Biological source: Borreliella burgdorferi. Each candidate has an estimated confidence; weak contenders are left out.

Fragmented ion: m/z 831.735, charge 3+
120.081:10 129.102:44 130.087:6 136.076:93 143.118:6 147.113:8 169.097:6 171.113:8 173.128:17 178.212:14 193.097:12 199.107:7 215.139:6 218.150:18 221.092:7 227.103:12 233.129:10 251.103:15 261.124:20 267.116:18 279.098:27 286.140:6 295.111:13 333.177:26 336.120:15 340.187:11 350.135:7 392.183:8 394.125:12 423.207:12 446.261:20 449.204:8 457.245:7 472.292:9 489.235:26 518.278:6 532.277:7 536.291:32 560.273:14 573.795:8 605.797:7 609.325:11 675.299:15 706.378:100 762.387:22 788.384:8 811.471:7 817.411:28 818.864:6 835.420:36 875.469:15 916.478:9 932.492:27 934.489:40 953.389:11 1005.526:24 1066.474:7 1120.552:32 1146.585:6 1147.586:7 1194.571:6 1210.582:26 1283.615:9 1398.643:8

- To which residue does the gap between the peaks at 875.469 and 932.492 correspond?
  Observed difference: 57.023. Matching residue: glycine (G). Residue mass: 57.021.

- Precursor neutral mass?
  Computed: 2492.183 Da. Method: (m/z − 1.00728) × 3.

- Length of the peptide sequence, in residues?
  It contains 21 residues.

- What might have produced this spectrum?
  M(+15.99)FKLPELGYDYDAVEPYIDAK [0.99]

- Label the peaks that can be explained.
  y1 +K	147.113
y2 +A	218.150
y3 +D	333.177
y4 +I	446.261
y5 +Y	609.325
y6 +P	706.378
y7 +E	835.420
y8 +V	934.489
y9 +A	1005.526
y10 +D	1120.552
y11 +Y	1283.615
y12 +D	1398.643
b2 +M(+15.99)F	295.111
b3 +K	423.207
b4 +L	536.291
b6 +PE	762.387
b7 +L	875.469
b8 +G	932.492
b10 +YD	1210.582
b10^2+	605.797
y1-H2O	129.102
y1-NH3	130.087
y7-H2O	817.411
y8-H2O	916.478
b4-CH4SO	472.292
b4-H2O	518.278
b7-CH4SO	811.471
b10-CH4SO	1146.585
a2	267.116
int LG-CO	143.118
int LG	171.113
int GY-CO	193.097
int PE-CO	199.107
int GY	221.092
int PE	227.103
int PY-CO	233.129
int YD-CO	251.103
int PY	261.124
int YD	279.098
int DAV	286.140
int GYD	336.120
int LPE	340.187
int YDA	350.135
int YID	392.183
int DYD	394.125
int LGYD	449.204
int VEPY	489.235
int PELGY	560.273
int PELGYD	675.299
immonium F	120.081
immonium Y	136.076
b10-CH4SO isotope	1147.586

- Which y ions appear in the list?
  y1, y2, y3, y4, y5, y6, y7, y8, y9, y10, y11 and y12.

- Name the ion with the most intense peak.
  m/z 706.378 represents y6, namely the last 6 residues (PYIDAK), charge 1+.